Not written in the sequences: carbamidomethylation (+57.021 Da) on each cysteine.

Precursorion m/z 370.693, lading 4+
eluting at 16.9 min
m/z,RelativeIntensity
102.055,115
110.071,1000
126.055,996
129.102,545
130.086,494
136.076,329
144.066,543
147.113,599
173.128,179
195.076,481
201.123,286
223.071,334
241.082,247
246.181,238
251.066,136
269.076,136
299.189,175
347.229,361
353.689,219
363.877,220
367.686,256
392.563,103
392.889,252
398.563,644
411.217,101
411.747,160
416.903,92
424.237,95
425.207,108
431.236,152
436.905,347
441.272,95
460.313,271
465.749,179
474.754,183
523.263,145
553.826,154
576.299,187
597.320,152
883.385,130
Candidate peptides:
* [+42.0106]-EDSQRPGAHLTVK (0.99)
Monoisotopic mass: 1478.7478 Da
Intensity explained: 56%
Bonds covered: 9 of 12
Measured neutral mass: 1478.743 Da
Residues whose order the peaks leave open: Q4-R5, P6-A8
Peak assignments: 102.055 [immonium E]; 110.071 [immonium H]; 129.102 [y1-H2O]; 130.086 [y1-NH3]; 144.066 [a1]; 147.113 [y1]; 173.128 [internal TV-CO]; 201.123 [internal TV]; 246.181 [y2]; 269.076 [b2-H2O]; 299.189 [y5 2+]; 347.229 [y3]; 398.563 [y11 3+]; 411.747 [y8 2+]; 436.905 [y12 3+]; 460.313 [y4]; 553.826 [y10 2+]; 883.385 [b8]

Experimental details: The sample was taken from Homo sapiens. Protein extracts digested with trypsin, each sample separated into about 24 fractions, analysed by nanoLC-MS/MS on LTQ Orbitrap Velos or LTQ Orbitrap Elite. Digestion was done with trypsin. Fragmentation | HCD.